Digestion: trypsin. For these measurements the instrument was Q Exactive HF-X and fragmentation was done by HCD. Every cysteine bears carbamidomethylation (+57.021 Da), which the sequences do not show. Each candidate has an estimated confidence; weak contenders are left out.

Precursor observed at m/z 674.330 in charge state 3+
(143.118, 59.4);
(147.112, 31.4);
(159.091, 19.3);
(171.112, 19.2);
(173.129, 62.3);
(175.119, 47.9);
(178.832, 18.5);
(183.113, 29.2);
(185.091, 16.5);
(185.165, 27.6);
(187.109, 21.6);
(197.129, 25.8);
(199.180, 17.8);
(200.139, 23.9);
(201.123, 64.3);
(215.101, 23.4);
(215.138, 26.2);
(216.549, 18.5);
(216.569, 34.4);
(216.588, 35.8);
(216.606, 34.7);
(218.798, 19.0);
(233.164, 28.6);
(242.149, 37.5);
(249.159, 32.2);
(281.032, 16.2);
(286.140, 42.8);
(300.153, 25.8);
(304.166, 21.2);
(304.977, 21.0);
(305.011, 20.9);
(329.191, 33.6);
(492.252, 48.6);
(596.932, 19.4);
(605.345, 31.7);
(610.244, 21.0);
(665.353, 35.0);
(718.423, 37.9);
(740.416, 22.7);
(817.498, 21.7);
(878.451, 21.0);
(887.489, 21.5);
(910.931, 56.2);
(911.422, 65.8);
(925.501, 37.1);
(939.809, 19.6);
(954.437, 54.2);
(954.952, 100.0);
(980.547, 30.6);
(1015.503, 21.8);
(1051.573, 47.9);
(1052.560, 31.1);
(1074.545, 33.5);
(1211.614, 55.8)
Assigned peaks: 175.119: y(1); 329.191: y(3); 492.252: y(4); 605.345: y(5); 718.423: y(6); 817.498: y(7); 980.547: y(8); 1051.573: y(9); 1211.614: y(10); 910.931: y(16)^2; 954.437: y(17)^2; 201.123: b(2); 183.113: b(2)-H2O; 173.129: a(2); 159.091: Imm-W
Rank 1: LSGGGDWHCAYVLLYGPR
Confidence: 0.99
Also possible: none
Modified residues: only the fixed ones
Calculated mass: 2019.9625 Da
Explained intensity: 36%
Backbone bonds with an ion: 11 of 17
Precursor neutral mass: 2019.968 Da
Order taken from the database: G3-H8, G16-P17